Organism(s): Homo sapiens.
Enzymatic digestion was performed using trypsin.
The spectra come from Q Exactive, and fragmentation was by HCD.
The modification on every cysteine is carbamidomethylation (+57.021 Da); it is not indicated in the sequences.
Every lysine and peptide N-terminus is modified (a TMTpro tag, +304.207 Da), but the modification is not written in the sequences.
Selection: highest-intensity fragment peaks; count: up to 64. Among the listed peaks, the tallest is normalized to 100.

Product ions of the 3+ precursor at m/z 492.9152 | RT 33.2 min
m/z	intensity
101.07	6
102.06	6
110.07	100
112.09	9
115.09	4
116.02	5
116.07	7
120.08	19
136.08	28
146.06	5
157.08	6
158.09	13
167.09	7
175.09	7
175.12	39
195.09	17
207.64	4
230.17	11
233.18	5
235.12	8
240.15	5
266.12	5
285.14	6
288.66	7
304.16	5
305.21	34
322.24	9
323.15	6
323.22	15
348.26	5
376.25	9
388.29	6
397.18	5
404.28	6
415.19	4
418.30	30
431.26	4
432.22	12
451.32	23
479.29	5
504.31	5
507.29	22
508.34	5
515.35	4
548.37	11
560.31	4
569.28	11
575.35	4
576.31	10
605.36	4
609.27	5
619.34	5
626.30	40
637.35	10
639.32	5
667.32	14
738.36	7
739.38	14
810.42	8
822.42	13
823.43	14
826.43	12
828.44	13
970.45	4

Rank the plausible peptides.
W(+15.99)CAIGHQER (confidence 90%)

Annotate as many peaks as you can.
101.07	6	Q immonium
102.06	6	E immonium
110.07	100	H immonium
112.09	9	R-NH3 immonium
115.09	4	?
116.02	5	?
116.07	7	?
120.08	19	?
136.08	28	?
146.06	5	?
157.08	6	?
158.09	13	y1-NH3
167.09	7	int GH-CO
175.09	7	?
175.12	39	y1
195.09	17	int GH
207.64	4	?
230.17	11	?
233.18	5	?
235.12	8	?
240.15	5	?
266.12	5	int HQ
285.14	6	y4++
288.66	7	?
304.16	5	y2
305.21	34	intact tag
322.24	9	?
323.15	6	int GHQ
323.22	15	?
348.26	5	?
376.25	9	?
388.29	6	?
397.18	5	?
404.28	6	?
415.19	4	y3-NH3
418.30	30	?
431.26	4	?
432.22	12	y3
451.32	23	?
479.29	5	a1
504.31	5	?
507.29	22	b1
508.34	5	?
515.35	4	?
548.37	11	?
560.31	4	?
569.28	11	y4
575.35	4	?
576.31	10	?
605.36	4	?
609.27	5	y5-NH3
619.34	5	?
626.30	40	y5
637.35	10	?
639.32	5	a2
667.32	14	b2
738.36	7	b3
739.38	14	y6
810.42	8	y7
822.42	13	?
823.43	14	?
826.43	12	?
828.44	13	?
970.45	4	y8

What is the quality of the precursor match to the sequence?
We calculate m/z 492.9161, so the error is -1.8 ppm.

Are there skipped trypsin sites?
Zero missed sites.

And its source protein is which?
Serotransferrin (TF, Q29443, Bos taurus), residues 366 to 374.

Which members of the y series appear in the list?
y1, y2, y3, y4, y5, y6, y7 and y8.